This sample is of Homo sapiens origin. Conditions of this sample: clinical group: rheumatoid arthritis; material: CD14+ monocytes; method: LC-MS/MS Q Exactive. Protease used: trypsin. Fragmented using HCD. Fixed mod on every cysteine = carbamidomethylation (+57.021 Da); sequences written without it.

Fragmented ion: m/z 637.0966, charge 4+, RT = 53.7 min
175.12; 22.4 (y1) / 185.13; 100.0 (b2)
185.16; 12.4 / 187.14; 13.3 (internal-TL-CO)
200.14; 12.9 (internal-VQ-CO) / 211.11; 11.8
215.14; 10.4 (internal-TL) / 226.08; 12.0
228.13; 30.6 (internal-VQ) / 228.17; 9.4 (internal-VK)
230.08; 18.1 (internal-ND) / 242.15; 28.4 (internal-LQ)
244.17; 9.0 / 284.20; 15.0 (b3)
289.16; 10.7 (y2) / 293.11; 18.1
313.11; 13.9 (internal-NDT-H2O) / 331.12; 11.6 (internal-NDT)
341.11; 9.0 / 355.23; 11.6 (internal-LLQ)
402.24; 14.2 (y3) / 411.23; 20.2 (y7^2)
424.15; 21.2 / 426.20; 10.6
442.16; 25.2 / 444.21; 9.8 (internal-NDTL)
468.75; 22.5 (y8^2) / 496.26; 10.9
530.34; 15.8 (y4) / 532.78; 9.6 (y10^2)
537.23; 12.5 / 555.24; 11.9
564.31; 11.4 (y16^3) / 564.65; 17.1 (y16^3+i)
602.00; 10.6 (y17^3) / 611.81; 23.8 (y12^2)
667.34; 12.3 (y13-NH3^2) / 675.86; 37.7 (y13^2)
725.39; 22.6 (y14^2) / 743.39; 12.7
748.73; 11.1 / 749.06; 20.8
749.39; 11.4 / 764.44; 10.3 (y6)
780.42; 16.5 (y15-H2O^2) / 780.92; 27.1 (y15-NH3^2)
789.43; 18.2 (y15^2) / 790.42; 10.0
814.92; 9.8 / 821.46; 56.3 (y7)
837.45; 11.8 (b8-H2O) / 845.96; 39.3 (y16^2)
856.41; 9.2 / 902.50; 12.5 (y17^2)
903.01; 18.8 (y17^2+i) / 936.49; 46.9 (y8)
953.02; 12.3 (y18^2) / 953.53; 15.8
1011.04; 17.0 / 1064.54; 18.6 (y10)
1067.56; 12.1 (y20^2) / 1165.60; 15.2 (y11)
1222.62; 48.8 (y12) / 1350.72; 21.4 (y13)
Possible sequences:
* ALVQNDTLLQVKGTGAN(+0.98)GSFKLNR 99%
Modifications: deamidation on N17
Mass error: -3.4 ppm
Intensity explained: 77%
From protein: Histone H1.10 (H1-10, Q92522)
Protein positions: 95-118
Organism: Homo sapiens
Observed mass: 2544.357 Da
Order taken from the database: A1-L2, N5-D6, G15-A16, S19-F20